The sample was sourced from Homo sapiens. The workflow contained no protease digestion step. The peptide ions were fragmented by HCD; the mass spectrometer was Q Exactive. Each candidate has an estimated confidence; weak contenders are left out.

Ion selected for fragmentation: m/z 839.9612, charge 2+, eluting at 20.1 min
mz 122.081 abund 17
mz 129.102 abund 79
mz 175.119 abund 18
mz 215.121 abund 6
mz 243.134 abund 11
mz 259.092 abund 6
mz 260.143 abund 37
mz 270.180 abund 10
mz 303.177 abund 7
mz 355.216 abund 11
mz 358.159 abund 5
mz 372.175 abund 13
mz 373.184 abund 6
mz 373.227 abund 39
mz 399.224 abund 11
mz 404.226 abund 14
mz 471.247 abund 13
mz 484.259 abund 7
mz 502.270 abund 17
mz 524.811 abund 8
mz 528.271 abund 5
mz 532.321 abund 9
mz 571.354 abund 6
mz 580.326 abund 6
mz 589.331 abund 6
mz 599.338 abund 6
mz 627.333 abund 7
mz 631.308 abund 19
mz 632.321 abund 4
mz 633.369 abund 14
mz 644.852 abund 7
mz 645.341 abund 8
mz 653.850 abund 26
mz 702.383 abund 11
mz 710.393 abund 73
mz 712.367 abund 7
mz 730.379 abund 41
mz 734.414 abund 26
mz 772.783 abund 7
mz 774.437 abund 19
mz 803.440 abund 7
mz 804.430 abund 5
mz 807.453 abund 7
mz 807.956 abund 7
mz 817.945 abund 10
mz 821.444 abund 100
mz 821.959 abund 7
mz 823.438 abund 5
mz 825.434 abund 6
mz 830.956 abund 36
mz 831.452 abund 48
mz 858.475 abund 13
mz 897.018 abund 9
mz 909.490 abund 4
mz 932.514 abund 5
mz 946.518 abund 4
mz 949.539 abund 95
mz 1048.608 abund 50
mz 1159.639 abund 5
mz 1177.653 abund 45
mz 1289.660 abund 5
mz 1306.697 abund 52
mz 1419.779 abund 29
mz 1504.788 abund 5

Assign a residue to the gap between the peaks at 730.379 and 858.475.
The observed gap, 128.096, agrees with the residue mass of lysine (K), 128.095.

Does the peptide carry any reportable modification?
Negative.

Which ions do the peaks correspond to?
175.119 -> y1, 303.177 -> y2, 404.226 -> y3, 532.321 -> y4, 633.369 -> y5, 734.414 -> y6, 821.444 -> y7, 949.539 -> y8, 1048.608 -> y9, 524.811 -> y9²⁺, 1177.653 -> y10, 589.331 -> y10²⁺, 1306.697 -> y11, 653.850 -> y11²⁺, 1419.779 -> y12, 710.393 -> y12²⁺, 774.437 -> y13²⁺, 260.143 -> b2, 373.227 -> b3, 502.270 -> b4, 631.308 -> b5, 730.379 -> b6, 858.475 -> b7, 1504.788 -> b13, 803.440 -> y7-H2O, 804.430 -> y7-NH3, 932.514 -> y8-NH3, 1159.639 -> y10-H2O, 580.326 -> y10-H2O²⁺, 1289.660 -> y11-NH3, 644.852 -> y11-H2O²⁺, 645.341 -> y11-NH3²⁺, 355.216 -> b3-H2O, 484.259 -> b4-H2O, 712.367 -> b6-H2O, 702.383 -> a6, 830.956 -> p-H2O²⁺, 831.452 -> p-NH3²⁺, 243.134 -> int IE, 259.092 -> int EE, 358.159 -> int EEV, 372.175 -> int IEE, 471.247 -> int IEEV

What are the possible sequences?
MKIEEVKSTTKTQR
Estimated confidence: confident, 99%
Other candidates: none in contention

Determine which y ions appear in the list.
y1, y2, y3, y4, y5, y6, y7, y8, y9, y10, y11, y12 and y13.

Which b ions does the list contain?
b2, b3, b4, b5, b6, b7 and b13.

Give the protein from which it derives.
RuvB-like 1 (RUVBL1, Q9Y265), residues 1 to 14.